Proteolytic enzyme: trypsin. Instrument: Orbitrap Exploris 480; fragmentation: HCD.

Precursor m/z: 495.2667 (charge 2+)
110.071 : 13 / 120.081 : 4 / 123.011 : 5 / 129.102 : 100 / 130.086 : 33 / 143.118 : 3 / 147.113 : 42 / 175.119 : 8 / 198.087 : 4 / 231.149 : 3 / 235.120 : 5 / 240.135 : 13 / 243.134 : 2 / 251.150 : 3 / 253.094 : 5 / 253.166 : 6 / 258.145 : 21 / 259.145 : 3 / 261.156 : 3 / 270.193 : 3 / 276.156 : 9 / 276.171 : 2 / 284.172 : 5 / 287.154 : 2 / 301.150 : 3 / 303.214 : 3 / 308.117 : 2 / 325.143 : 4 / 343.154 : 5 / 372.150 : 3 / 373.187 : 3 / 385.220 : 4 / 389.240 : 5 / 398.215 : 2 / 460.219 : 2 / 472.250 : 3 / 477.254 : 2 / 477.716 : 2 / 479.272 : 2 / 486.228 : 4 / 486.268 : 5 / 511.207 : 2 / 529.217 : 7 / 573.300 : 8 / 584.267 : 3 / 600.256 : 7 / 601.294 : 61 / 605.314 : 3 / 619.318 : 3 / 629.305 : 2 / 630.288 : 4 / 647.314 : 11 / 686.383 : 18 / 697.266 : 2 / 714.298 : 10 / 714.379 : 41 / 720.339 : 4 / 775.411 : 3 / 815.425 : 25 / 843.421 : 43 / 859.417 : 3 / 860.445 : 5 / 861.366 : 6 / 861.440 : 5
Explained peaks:
y1-H2O	129.102
y1-NH3	130.086
y1	147.113
internal EL	243.134
b2-NH3	253.166
y2-H2O	258.145
b2	270.193
y2	276.156
b5^2	301.150
b3	385.220
y3	389.240
b4	472.250
a5	573.300
b5-NH3	584.267
b5	601.294
y5	605.314
a6	686.383
b6	714.379
y6	720.339
a7	815.425
b7	843.421
y7-NH3	859.417
Shortlist:
1. IRDSELEK | confident
Theoretical neutral mass: 988.5189 Da; Mass error: -0.1 ppm; Intensity explained: 70%; Bond coverage: 6 of 7; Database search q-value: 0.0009